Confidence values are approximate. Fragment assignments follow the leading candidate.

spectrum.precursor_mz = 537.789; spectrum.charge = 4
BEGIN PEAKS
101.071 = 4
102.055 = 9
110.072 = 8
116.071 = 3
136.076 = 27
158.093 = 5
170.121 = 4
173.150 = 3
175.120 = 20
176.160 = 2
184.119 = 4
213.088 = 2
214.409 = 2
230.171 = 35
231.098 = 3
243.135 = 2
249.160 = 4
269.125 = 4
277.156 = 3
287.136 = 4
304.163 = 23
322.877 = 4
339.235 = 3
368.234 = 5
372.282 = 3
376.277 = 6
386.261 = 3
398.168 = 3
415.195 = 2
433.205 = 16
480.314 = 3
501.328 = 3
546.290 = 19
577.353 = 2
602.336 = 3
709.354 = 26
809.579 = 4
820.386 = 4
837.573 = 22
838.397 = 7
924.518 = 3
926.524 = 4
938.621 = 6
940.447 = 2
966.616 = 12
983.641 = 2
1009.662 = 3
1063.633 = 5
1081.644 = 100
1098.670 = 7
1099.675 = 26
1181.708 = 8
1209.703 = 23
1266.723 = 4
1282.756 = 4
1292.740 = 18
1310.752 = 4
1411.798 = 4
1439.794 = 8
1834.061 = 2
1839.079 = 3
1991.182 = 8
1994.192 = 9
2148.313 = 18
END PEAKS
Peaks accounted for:
101.071	Imm-Q
102.055	Imm-E
110.072	Imm-H
136.076	Imm-Y
158.093	y1-NH3
175.120	y1
184.119	b1++
213.088	int. TE-H2O
230.171	cleaved tag
231.098	int. TE
243.135	int. LE
249.160	int. YL-CO
277.156	int. YL
287.136	y2-NH3
304.163	y2
322.877	b4+++
339.235	a1
415.195	y3-H2O
433.205	y3
480.314	b2
546.290	y4
602.336	int. K[TMT6plex]ED
709.354	y5
809.579	a3
820.386	y6-H2O
837.573	b3
838.397	y6
938.621	a4
966.616	b4
1063.633	b5-H2O
1081.644	b5
1181.708	a6
1209.703	b6
1282.756	a7
1292.740	b7-H2O
1310.752	b7
1411.798	a8
1439.794	b8
ID: [TMT6plex]-HLK[TMT6plex]EDQTEYLEER - confident, 99%
Elemental formula: C88[13C]8H152N22[15N]2O31 | Monoisotopic mass: 2147.1264 Da | Matched intensity: 77% | Backbone bonds with an ion: 12 of 12 | Observed mass: 2147.127 Da | Specificity: one end was not made by the enzyme | Residues whose order the peaks leave open: none

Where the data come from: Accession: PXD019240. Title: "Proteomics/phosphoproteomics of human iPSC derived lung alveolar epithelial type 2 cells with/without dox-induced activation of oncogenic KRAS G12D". Species sampled: Homo sapiens. Recorded for this sample: strain: iPSC line with NKX2-1 GFP and SFTPC tdTomato reporters; material: iPSC-derived alveolar epithelial type 2 cells; genotype: doxycycline-inducible KRAS G12D in AAVS1; extract: whole proteome; tmt mix: doxycycline vs vehicle. Peptides were produced with trypsin as the protease. The instrument used was Q Exactive HF-X. Note that fragments of known charge are reported as if singly charged.